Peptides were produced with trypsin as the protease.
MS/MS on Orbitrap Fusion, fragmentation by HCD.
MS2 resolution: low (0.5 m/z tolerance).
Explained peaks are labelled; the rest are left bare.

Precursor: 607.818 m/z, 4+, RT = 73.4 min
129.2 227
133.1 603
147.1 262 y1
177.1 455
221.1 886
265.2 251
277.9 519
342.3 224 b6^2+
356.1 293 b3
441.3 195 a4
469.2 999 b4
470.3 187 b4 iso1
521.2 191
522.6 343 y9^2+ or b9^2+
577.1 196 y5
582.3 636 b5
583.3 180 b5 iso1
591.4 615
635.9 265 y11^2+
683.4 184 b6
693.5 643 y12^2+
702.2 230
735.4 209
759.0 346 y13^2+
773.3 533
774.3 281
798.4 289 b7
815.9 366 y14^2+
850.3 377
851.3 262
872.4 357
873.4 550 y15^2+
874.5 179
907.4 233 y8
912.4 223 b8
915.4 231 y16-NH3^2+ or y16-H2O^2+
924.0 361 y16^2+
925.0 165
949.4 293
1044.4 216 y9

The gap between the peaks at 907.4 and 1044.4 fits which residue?
With a residue mass of 137.1, histidine (H) matches the gap of 137.0.

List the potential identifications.
ARQLLTDNMDILHAMKDALMK, probability 99%